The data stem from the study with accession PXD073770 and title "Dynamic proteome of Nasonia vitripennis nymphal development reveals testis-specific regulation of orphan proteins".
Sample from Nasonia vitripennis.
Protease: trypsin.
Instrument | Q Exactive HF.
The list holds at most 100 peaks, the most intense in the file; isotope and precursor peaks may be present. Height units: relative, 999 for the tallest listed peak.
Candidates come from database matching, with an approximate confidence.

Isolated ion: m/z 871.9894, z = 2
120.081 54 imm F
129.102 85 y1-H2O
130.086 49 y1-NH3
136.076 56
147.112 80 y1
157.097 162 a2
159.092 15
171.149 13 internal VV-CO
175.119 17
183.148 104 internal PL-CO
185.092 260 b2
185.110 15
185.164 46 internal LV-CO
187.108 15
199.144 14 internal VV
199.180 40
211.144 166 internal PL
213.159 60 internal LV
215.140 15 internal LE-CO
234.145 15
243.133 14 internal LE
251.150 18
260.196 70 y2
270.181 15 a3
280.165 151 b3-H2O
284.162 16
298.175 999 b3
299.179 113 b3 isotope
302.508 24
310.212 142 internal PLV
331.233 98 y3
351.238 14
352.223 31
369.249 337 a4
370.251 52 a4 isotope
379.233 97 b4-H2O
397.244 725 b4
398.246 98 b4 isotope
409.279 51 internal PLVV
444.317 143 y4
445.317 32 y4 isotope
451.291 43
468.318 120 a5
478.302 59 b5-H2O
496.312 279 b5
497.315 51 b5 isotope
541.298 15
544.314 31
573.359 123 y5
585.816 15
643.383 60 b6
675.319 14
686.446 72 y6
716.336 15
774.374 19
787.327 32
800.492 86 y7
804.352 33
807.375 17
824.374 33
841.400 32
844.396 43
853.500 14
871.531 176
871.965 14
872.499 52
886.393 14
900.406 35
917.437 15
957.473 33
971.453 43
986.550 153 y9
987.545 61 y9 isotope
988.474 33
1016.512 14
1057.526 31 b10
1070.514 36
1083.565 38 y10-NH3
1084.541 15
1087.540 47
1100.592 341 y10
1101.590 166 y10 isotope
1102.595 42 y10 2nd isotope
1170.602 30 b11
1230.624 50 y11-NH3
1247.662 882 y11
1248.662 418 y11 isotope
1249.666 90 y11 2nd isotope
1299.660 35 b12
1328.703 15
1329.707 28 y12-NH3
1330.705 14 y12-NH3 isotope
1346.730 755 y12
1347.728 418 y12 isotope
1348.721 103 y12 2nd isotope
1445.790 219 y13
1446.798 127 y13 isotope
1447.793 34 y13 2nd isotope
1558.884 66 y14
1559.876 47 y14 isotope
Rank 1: SPLVVFNDANLELALK [0.99]
Mods: none | Formula: C80H131N19O24 | Calculated mass: 1741.9614 Da | Mass error: +1.6 ppm | Matched intensity: 89% | Backbone bonds with an ion: 13 of 15 | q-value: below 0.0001 | Protein match: Aldehyde dehydrogenase domain-containing protein (100119724, A0A7M7QAD0) | Protein's organism: Nasonia vitripennis